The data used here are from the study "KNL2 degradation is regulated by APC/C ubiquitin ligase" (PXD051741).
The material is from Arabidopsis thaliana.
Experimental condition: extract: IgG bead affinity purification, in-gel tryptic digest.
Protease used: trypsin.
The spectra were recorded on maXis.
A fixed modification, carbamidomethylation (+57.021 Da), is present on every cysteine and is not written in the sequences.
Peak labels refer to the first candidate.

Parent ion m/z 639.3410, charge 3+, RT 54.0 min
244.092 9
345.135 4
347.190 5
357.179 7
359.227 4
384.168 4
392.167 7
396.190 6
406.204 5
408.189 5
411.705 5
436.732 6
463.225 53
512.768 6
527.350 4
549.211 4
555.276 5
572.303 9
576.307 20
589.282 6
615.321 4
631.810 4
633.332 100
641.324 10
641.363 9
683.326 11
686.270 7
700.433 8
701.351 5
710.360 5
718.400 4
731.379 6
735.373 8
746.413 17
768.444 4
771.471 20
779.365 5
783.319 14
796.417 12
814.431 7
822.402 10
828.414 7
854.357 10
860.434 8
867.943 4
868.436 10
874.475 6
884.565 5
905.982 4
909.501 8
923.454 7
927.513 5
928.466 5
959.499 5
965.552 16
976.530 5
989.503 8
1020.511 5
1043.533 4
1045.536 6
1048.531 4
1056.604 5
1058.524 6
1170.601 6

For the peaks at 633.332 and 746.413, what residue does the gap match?
Peak-to-peak difference 113.081; matches leucine or isoleucine (L/I), residue mass 113.084.

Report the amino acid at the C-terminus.
Arginine (R)

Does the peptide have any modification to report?
None.

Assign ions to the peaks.
- 406.204: y4
- 463.225: y5
- 576.307: y6
- 633.332: y7
- 746.413: y8
- 874.475: y9
- 989.503: y10
- 701.351: b6
- 814.431: b7
- 927.513: b8
- 1170.601: b10
- 615.321: y7-H2O
- 555.276: b5-H2O
- 796.417: b7-H2O
- 909.501: b8-H2O
- 512.768: b9-H2O^2+
- 718.400: b13-H2O^2+
- 244.092: internal-DQ
- 357.179: internal-DQI

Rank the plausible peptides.
EISKDQILDQLGLGGSSR
Match probability: 0.99

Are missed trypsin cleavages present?
1: after K4.